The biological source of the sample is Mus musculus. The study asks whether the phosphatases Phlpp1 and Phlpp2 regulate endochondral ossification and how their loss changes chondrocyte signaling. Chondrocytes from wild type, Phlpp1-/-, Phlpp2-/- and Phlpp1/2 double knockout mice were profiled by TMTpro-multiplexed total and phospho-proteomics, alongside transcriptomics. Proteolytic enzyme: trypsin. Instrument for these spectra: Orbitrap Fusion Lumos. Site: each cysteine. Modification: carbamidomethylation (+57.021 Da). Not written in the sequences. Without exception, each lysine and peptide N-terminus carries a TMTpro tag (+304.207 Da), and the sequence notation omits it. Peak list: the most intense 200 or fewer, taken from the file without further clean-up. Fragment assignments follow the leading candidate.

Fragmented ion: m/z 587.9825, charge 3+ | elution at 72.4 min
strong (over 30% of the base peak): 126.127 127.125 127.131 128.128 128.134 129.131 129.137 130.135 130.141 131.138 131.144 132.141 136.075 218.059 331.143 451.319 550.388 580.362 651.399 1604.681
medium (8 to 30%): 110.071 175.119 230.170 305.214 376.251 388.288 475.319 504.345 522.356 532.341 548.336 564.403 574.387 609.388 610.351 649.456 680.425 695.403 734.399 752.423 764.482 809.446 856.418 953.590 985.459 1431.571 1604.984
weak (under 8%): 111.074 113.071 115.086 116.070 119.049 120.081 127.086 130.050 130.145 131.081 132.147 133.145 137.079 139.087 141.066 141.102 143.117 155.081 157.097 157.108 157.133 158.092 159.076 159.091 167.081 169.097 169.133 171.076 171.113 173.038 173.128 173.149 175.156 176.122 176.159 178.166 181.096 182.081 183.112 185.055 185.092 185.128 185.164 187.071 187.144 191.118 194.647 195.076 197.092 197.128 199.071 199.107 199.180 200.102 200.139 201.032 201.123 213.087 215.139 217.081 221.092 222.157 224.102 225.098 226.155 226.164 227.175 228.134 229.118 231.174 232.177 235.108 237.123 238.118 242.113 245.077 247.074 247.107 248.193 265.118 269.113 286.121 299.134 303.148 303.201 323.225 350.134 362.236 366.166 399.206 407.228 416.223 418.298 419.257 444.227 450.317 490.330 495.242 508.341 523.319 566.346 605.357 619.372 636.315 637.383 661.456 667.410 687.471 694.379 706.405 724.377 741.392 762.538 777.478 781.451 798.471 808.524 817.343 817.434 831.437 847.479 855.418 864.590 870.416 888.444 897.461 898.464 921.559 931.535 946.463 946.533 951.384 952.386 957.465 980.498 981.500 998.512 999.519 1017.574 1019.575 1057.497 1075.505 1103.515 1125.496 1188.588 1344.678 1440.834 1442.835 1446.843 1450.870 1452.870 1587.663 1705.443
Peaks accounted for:
- 451.32: y_1
- 226.16: y_1 2+
- 522.36: y_2
- 609.39: y_3
- 680.43: y_4
- 777.48: y_5
- 376.25: b_1
- 523.32: b_2
- 610.35: b_3
- 741.39: b_4
- 856.42: b_5
- 985.46: b_6
- 504.35: y_2-H2O
- 957.47: a_6
- 120.08: F immonium
- 305.21: whole tag
- 126.13: reporter
- 127.13: reporter
- 127.13: reporter
- 128.13: reporter
- 128.13: reporter
- 129.13: reporter
- 129.14: reporter
- 130.14: reporter
- 130.14: reporter
- 130.15: reporter
- 131.14: reporter
- 131.14: reporter
- 132.14: reporter
- 132.15: reporter
- 133.15: reporter
Best candidate: AFSMDEPASAK (99%)
Mods: only the fixed ones
Theoretical neutral mass: 1760.9264 Da
Precursor error: -0.4 ppm
Matched intensity: 48%
Backbone bonds with an ion: 10 of 10
Source protein: G-protein coupled receptor family C group 5 member C (Gprc5c, Q8K3J9)
Residues: 341-351
Order taken from the database: none